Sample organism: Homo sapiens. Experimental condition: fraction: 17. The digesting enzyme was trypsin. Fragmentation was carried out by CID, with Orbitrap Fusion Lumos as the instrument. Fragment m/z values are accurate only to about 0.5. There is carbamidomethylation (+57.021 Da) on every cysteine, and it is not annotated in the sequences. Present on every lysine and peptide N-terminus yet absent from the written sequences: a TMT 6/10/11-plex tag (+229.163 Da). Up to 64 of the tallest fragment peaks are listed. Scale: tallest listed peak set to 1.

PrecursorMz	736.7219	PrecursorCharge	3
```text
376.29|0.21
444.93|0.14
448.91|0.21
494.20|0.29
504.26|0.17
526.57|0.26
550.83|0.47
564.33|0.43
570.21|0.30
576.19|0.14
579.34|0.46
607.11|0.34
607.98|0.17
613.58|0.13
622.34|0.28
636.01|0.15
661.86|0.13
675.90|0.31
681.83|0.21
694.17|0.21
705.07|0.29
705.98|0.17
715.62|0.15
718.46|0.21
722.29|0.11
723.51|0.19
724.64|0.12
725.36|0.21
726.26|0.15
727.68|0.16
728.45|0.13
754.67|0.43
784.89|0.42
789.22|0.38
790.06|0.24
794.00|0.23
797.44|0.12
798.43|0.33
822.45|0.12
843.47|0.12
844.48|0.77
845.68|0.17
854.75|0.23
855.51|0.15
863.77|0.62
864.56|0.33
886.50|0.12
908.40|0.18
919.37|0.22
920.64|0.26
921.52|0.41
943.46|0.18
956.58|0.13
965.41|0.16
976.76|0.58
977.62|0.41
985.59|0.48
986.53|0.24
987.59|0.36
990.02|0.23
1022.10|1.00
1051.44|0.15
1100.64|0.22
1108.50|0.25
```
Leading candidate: GITNLCVIGGDGSLTGANLF
Match confidence: leaning
Competing matches: GITNLCVIGGDGSLTGANIF - doubtful
Leucine and isoleucine cannot be told apart here.
Neutral mass: 2207.144 Da
Peak annotations under the best match:
622.34: y6
822.45: y8
1051.44: y11
1108.50: y12
987.59: b7
1100.64: b8
694.17: b12 2+
794.00: b14 2+
844.48: b15 2+
908.40: b17 2+
965.41: b18 2+
1022.10: b19 2+
504.26: y5-NH3
784.89: b14-H2O 2+